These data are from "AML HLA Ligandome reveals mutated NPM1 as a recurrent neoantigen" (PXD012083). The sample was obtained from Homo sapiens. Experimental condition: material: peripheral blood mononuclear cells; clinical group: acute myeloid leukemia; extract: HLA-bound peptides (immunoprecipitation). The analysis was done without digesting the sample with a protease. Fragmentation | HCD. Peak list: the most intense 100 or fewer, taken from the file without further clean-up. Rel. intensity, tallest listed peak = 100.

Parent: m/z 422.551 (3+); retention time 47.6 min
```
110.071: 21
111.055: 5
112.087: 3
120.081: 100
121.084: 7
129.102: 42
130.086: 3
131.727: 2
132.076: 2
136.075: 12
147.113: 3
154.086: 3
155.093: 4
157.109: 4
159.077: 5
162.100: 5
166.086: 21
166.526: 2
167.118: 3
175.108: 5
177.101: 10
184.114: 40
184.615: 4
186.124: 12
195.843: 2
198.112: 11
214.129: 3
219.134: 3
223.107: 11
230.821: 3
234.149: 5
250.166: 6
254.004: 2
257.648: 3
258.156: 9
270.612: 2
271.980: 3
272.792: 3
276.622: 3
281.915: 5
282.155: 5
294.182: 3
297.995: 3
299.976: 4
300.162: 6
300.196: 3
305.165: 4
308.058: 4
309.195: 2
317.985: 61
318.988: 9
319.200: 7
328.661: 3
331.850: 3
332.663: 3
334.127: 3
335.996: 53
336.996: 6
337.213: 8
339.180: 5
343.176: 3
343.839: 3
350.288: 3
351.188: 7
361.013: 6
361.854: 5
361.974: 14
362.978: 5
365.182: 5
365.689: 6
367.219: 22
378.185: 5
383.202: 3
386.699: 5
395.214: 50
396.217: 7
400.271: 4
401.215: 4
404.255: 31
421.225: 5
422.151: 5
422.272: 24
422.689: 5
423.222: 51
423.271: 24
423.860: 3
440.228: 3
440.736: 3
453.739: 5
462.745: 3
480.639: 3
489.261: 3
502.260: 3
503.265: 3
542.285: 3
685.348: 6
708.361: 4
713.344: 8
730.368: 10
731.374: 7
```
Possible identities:
* RTHFGGGKTTGF [0.99]
Mods: none; Elemental formula: C56H84N18O16; Calculated monoisotopic mass: 1264.6313 Da; Matched intensity: 31%; Protein: Small ribosomal subunit protein eS24 (RPS24, P62847); Protein's organism: Homo sapiens; Observed mass: 1264.631 Da; Residues the ladder does not order: R1-T2, K8-T10
Ions assigned: 110.071 immonium H, 112.087 immonium R-NH3, 120.081 immonium F, 121.084 immonium F isotope, 166.086 y1, 198.112 b3++, 223.107 y2, 258.156 b2, 300.162 b5++, 328.661 b6++, 367.219 a3, 378.185 b3-NH3, 395.214 b3, 396.217 b3 isotope, 462.745 b9-H2O++, 542.285 b4, 685.348 a7, 713.344 b7